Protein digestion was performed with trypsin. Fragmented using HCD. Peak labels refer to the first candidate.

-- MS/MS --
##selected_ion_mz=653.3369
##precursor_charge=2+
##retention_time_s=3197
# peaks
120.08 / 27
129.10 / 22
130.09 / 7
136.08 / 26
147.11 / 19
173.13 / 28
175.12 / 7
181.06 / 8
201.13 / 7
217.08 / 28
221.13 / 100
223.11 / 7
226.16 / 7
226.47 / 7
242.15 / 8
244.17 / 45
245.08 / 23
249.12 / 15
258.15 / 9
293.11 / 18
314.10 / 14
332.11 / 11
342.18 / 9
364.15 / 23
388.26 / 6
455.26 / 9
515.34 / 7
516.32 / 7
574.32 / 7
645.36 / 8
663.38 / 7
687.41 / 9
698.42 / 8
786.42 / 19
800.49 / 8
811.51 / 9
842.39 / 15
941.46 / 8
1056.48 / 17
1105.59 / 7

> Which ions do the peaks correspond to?
| m/z | ion |
|---|---|
| 129.10 | y(1)-H2O |
| 130.09 | y(1)-NH3 |
| 136.08 | imm. Y |
| 147.11 | y(1) |
| 217.08 | a(2) |
| 226.16 | y(2)-H2O |
| 244.17 | y(2) |
| 245.08 | b(2) |
| 314.10 | b(3)-H2O |
| 332.11 | b(3) |
| 342.18 | int QNV |
| 455.26 | int LQNV |
| 698.42 | y(6) |
| 811.51 | y(7) |

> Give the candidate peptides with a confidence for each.
DESYLQNVIPK (99%)

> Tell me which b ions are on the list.
b2 and b3.